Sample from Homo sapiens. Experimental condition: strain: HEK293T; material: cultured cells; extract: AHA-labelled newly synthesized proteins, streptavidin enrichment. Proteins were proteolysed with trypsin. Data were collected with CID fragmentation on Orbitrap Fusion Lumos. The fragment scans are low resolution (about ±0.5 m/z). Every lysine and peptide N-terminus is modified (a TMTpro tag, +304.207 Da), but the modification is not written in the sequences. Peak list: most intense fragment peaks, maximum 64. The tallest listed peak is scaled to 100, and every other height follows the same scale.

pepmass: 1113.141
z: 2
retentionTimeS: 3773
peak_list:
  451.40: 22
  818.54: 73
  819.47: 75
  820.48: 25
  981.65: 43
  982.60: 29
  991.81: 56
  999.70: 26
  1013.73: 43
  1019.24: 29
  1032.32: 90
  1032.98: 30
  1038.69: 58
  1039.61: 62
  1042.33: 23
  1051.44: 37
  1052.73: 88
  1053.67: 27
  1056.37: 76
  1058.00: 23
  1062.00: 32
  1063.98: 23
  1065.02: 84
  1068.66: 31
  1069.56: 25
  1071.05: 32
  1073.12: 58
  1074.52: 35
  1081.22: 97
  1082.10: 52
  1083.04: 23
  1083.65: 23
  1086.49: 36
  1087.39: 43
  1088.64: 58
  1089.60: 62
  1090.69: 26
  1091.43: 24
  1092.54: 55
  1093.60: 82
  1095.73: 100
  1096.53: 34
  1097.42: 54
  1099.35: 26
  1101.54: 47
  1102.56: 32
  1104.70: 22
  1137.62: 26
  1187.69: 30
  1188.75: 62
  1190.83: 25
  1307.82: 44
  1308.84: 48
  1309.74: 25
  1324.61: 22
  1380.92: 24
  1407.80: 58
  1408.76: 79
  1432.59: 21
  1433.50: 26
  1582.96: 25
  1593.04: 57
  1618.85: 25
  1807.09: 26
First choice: DGQLTVGLVGYPNVGK [very high]
Mods: only the fixed ones
Calculated monoisotopic mass: 2224.2713 Da
Share of listed intensity explained: 20%
Cleavages seen: 8 of 15
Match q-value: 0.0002
Protein: Large subunit GTPase 1 homolog (LSG1, Q9H089)
Organism: Homo sapiens
Fragment assignments:
- 451.40: y1
- 818.54: y5
- 819.47: b5
- 820.48: b5 13C
- 981.65: y6
- 982.60: y6 13C
- 1038.69: y7
- 1088.64: b8
- 1137.62: y8
- 1187.69: b9
- 1307.82: y10
- 1407.80: b11
- 1618.85: b13